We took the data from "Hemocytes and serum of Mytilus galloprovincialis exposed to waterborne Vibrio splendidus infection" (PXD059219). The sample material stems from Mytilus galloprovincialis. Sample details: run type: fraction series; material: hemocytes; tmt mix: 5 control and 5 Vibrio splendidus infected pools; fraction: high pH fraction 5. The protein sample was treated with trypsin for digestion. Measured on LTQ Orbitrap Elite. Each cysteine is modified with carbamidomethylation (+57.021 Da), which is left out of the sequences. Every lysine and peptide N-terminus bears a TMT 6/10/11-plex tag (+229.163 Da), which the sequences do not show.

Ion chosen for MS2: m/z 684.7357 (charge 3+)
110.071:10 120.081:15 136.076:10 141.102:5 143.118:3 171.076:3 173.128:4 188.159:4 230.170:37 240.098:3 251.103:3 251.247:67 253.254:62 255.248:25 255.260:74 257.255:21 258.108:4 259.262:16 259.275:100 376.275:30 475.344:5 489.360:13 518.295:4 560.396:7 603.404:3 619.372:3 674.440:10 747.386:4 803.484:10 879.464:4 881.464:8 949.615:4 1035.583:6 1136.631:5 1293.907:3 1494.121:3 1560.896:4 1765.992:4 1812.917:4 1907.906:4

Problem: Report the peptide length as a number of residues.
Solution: 12 residues long.

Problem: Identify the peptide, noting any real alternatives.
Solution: KADFDTLENALK [0.99]

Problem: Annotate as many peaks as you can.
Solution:
376.275 → y1
489.360 → y2
560.396 → y3
674.440 → y4
803.484 → y5
1035.583 → b5
518.295 → b5^2
1136.631 → b6
120.081 → immonium F
230.170 → tag ion

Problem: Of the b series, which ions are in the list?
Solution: b5 and b6.

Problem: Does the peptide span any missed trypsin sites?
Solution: 1; cleavage was missed after K1.

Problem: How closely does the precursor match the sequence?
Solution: With a calculated m/z of 684.7363, the error comes to -0.9 ppm.

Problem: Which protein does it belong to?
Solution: Ras and EF-hand domain-containing protein (MGAL_10B015505, A0A8B6FI90), residues 175 to 186 (shared; other genes: 1).